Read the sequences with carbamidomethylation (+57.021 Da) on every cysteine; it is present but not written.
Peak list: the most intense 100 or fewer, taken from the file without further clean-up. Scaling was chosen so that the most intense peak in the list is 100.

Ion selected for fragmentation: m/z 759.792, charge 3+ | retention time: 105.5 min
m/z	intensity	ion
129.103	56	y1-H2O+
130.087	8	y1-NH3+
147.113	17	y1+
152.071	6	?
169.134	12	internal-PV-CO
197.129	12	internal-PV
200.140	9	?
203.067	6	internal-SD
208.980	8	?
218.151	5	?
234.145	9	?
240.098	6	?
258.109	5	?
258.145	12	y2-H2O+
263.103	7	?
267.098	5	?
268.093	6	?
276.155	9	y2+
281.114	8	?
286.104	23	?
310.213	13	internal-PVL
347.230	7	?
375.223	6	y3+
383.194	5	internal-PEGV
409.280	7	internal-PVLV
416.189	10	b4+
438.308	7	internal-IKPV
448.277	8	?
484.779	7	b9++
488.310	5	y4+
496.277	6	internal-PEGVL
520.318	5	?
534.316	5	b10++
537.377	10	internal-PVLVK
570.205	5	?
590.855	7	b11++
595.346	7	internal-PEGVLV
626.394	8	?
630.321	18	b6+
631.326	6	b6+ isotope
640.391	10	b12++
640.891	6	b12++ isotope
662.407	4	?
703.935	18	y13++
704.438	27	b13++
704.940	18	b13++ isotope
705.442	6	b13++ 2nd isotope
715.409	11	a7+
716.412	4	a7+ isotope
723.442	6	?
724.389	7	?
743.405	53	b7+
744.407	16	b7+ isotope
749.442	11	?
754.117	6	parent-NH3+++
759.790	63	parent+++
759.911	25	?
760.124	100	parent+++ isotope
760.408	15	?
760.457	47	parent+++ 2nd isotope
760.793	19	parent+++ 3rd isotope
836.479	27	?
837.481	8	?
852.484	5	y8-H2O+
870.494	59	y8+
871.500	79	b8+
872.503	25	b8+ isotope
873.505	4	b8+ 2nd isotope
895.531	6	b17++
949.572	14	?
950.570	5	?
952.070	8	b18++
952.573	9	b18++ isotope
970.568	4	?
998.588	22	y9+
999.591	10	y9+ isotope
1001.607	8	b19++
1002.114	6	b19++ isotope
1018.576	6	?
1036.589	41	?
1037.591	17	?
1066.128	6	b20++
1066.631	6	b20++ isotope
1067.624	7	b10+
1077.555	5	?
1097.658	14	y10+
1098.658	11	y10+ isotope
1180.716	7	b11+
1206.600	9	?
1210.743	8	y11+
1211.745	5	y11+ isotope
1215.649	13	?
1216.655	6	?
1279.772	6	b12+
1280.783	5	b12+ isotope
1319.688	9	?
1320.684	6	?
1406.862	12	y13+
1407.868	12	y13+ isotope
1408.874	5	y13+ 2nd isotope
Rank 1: GRSDTLIKPVLVKPEGVLVEK (very strong)
Mods: none
Formula: C103H181N27O30
Calculated mass: 2276.3468 Da
Intensity explained: 73%
Protein: Alpha-2-macroglobulin-like protein 1 (A2ML1, A8K2U0)
Residues: 892-912
Taxon: Homo sapiens
Neutral mass: 2276.354 Da
Order not shown by the fragments: G1-D4, T5-L6, P14-V17

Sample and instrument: Material from Homo sapiens was analysed. Conditions of this sample: material: stimulated saliva; extract: LysC and trypsin digest; method: nano-LC C18 reversed phase, Q Exactive HF, top12 DDA HCD. The peptides result from digestion with trypsin. MS/MS fragmentation: HCD.